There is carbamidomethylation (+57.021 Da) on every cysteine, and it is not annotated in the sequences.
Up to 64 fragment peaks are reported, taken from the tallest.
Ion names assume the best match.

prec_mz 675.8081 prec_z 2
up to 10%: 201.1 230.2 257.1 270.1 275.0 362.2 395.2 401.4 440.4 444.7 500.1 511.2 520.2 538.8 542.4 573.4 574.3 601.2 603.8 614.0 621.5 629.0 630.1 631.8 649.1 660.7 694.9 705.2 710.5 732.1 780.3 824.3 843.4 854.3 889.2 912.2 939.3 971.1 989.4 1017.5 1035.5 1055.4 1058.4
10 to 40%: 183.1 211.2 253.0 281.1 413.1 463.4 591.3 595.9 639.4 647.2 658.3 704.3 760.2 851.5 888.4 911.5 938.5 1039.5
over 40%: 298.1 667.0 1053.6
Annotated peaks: y2-H2O 257.1; a2 270.1; y2 275.0; b2 298.1; y3 362.2; b3-H2O 395.2; b3 413.1; b7++ 444.7; y4 463.4; b4 500.1; y5-NH3 574.3; y5 591.3; y10++ 595.9; b5 647.2; prec-H2O++ 667.0; y6 704.3; y6 M+1 705.2; b6 760.2; y7 851.5; b7 888.4; b7 M+1 889.2; y8 938.5; y8 M+1 939.3; b8 989.4; y9-H2O 1035.5; y9 1053.6; b9-H2O 1058.4
Top hit: CHDSFIQTSQK (secure, 99%)
Mods: only the fixed ones | Molecular formula: C56H87N17O20S | Precursor error: -1.3 ppm | Explained intensity: 64% | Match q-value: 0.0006 | From protein: Protein S100-A11 (S100a11, P50543) | Position in protein: 86-96 | Stretches of unproven order: Q10-K11

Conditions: The sample under study is from Mus musculus. Recorded for this sample: material: oncogene-expressing (E1A, HRas G12V) mouse embryonic fibroblasts; genotype: control shRNA (Renilla); medium: DMEM with 10% FBS. For digestion, trypsin was used. The fragmentation method was HCD, and the measurements were made on Orbitrap Eclipse. Fragment tolerance: 0.5 m/z.